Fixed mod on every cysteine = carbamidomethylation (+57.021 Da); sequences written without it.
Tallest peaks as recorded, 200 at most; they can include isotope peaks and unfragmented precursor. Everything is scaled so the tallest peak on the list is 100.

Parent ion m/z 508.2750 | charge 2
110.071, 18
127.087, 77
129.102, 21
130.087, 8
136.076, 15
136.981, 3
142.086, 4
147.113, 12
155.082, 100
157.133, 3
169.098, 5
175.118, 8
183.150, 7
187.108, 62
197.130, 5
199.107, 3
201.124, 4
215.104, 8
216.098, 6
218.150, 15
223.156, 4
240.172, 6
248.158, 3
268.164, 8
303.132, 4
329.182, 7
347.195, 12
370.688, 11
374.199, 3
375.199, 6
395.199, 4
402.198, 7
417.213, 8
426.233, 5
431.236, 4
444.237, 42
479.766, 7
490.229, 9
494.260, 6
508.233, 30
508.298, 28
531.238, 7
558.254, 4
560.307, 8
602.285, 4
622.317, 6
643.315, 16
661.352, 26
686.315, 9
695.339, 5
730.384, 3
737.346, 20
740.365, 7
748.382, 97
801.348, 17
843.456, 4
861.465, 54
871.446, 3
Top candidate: GPLSTNVEAK
Confidence: confident, 99%
Monoisotopic mass: 1014.5346 Da
Share of listed intensity explained: 55%
Protein's organism: Saccharomyces cerevisiae
Measured neutral mass: 1014.535 Da
Cleavage: one end was not made by the enzyme
Peak assignments: 127.087 = a2, 129.102 = y1-H2O, 130.087 = y1-NH3, 147.113 = y1, 155.082 = b2, 201.124 = y2-NH3, 216.098 = int. TN, 218.150 = y2, 240.172 = a3, 268.164 = b3, 303.132 = int. STN, 329.182 = y3-H2O, 347.195 = y3, 402.198 = int. STNV, 431.236 = y8^2, 479.766 = y9^2, 560.307 = y5, 661.352 = y6, 730.384 = y7-H2O, 748.382 = y7, 843.456 = y8-H2O, 861.465 = y8

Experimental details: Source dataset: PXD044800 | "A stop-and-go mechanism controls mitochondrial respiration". Sampled organism(s): Saccharomyces cerevisiae. The sample: material: mitochondria. The digest was prepared with trypsin. Instrument: Orbitrap Exploris 480.